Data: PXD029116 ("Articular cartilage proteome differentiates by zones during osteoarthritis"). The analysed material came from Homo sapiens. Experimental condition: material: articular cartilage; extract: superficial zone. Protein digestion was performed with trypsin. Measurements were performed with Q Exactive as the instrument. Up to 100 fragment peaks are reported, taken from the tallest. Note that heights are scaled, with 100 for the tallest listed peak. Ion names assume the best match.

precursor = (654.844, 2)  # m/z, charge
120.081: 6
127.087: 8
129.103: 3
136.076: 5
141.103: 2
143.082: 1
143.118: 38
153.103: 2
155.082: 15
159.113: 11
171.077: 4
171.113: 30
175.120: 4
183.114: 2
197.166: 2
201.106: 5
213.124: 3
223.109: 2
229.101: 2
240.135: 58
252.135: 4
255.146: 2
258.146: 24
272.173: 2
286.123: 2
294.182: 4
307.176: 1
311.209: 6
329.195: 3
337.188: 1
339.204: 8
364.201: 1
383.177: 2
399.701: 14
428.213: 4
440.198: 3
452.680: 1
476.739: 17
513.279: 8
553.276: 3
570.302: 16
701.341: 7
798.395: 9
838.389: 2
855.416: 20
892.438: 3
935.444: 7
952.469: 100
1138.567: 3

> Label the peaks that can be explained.
y1+ +R 175.120
y2+ +P 272.173
y3+ +G 329.195
y5+ +PS 513.279
y6+ +G 570.302
y7+ +M 701.341
y8+ +P 798.395
y8++ 399.701
y9+ +G 855.416
y9++ 428.213
y10+ +P 952.469
y10++ 476.739
y12+ +SV 1138.567
b2+ +GI 171.113
b3+ +S 258.146
y2-NH3+ 255.146
y6-NH3+ 553.276
y9-NH3+ 838.389
y10-NH3+ 935.444
b2-H2O+ 153.103
b3-H2O+ 240.135
b4-H2O+ 339.204
a2+ 143.118
PG-CO internal 127.087
PG internal 155.082
PM-CO internal 201.106
PM internal 229.101
PGP internal 252.135
GPM internal 286.123
PGPM internal 383.177
PGPMG internal 440.198

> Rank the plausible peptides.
{"GISVPGPMGPSGPR": "confident"}

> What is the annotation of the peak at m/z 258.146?
The ion at m/z 258.146 is b3+, corresponding to the first 3 residues (GIS), charge 1+.

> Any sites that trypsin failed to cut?
No missed cleavages.

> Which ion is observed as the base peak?
At m/z 952.469 the ion is y10+, which denotes the last 10 residues (PGPMGPSGPR), charge 1+.